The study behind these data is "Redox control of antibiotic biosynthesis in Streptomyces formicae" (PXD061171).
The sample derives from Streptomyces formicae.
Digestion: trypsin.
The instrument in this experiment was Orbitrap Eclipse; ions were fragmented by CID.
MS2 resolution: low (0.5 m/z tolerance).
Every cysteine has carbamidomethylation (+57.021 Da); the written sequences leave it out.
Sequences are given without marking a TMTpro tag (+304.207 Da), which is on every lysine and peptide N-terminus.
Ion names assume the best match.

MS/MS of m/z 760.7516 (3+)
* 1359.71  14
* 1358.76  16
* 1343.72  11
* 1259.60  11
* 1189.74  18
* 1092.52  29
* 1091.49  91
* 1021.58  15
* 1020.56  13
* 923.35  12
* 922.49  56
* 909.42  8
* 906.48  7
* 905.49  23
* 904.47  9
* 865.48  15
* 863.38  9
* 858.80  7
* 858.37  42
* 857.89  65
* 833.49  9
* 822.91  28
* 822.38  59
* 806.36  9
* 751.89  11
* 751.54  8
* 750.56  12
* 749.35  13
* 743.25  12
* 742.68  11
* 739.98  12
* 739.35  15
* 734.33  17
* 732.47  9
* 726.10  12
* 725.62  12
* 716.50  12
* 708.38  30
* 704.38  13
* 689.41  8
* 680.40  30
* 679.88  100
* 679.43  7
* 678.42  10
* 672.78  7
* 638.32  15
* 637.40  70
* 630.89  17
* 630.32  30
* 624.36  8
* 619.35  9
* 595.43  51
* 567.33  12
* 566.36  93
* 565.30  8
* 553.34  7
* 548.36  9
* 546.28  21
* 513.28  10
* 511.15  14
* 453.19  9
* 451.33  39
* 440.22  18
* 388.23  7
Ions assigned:
- y1 +K, 451.33
- y2 +D, 566.36
- y3 +A, 637.40
- y5 +DL, 865.48
- y6 +G, 922.49
- y7 +V, 1021.58
- y9 +PA, 1189.74
- y9++, 595.43
- b3 +MLE, 678.42
- b4 +A, 749.35
- b5 +G, 806.36
- b6 +V, 905.49
- b7 +D, 1020.56
- b8 +A, 1091.49
- b8++, 546.28
- b10 +PA, 1259.60
- b10++, 630.32
- b11 +V, 1358.76
- b11++, 679.88
- b12++ +G, 708.38
- b14++ +DL, 822.38
- b15++ +A, 857.89
- y2-H2O, 548.36
- y3-H2O, 619.35
- y4-H2O, 732.47
- y6-H2O, 904.47
- y2 13C, 567.33
- y3 13C, 638.32
- y6 13C, 923.35
- b8 13C, 1092.52
- b11 13C, 1359.71
Match: MLEAGVDAPAVGDLADK - high, 99%
Precursor error: +0.1 ppm; Bond coverage: 12 of 16